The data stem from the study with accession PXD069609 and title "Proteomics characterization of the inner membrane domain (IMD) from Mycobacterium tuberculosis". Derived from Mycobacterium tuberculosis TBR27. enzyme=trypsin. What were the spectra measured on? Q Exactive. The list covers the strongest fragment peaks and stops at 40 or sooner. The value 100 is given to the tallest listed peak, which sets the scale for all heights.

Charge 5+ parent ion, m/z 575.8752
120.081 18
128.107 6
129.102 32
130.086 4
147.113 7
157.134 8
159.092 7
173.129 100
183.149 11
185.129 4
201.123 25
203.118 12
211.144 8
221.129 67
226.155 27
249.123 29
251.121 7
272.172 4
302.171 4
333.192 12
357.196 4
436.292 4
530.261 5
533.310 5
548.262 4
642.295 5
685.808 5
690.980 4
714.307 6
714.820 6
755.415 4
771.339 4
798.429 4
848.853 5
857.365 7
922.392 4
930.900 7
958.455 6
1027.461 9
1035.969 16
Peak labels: 147.113: y1, 333.192: y2, 533.310: y4, 798.429: y6, 958.455: y7, 548.262: y8++, 642.295: y10++, 685.808: y11++, 771.339: y13++, 857.365: y15++, 930.900: y16++, 1035.969: y18++, 690.980: y18+++, 201.123: b2, 302.171: b3, 129.102: y1-H2O, 130.086: y1-NH3, 848.853: y15-NH3++, 922.392: y16-NH3++, 1027.461: y18-NH3++, 173.129: a2, 183.149: internal-PL-CO, 211.144: internal-PL, 221.129: internal-TF-CO, 226.155: internal-PK, 249.123: internal-TF, 357.196: internal-MPK, 436.292: internal-PKPL, 530.261: internal-PLFGD, 120.081: immonium F, 159.092: immonium W
Peptide: TVTFMPKPLFGDNGSGMHC[Carbamidomethyl]HQSLWK, almost certain, 99%
Modified residues: carbamidomethylation on C19
Chemical formula: C128H191N35O35S3
Calculated monoisotopic mass: 2874.3404 Da
Precursor mass error: -0.3 ppm
Share of listed intensity explained: 89%
Species: Mycobacterium tuberculosis
Precursor neutral mass: 2874.340 Da